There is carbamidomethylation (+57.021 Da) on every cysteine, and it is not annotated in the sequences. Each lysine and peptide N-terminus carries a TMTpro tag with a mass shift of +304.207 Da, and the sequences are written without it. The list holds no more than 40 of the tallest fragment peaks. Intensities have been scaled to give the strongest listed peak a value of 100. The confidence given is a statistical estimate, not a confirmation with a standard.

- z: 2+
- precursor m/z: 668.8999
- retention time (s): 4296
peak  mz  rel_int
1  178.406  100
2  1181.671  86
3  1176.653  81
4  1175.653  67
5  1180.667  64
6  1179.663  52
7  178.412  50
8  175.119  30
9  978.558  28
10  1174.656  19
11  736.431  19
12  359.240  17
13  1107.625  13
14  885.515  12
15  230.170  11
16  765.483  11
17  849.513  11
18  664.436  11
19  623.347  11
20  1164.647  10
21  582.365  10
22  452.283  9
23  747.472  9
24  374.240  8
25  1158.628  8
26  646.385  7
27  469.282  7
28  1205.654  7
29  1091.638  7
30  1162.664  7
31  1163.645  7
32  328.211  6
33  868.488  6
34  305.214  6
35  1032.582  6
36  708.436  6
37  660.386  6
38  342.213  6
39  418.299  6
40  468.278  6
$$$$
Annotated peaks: y1 175.119, y3 359.240, y8 885.515, b1 452.283, b3 623.347, b4 736.431, b5 849.513, b6 978.558, b7 1091.638, y3-NH3 342.213, y8-NH3 868.488, a4 708.436, p-NH3++ 660.386, cleaved tag 305.214
Peptide candidates:
1. FNGLLEIAR - almost certain, 99%
Modified residues: only the fixed ones
Molecular formula: C55[13C]7H102N14[15N]2O16
Error: +1.3 ppm
Cleavages seen: 7 of 8
Source protein: Transportin-3 (TNPO3, Q9Y5L0)
Neutral mass: 1335.785 Da
Termini: one end was not made by the enzyme
Residues the ladder does not order: N2-G3

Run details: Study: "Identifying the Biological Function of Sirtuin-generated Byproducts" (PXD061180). The sample was obtained from Homo sapiens. Experimental condition: strain: HCT116; material: cell lysate; extract: soluble fraction after 48-58 °C heat gradient; multiplexed treatments: water control, O-acetyl-ADP-ribose, ADP-ribose, nicotinamide, NAD, AMP (1 mM each). Cleaved with trypsin. The instrument was Orbitrap Fusion Lumos, and the fragmentation method was HCD.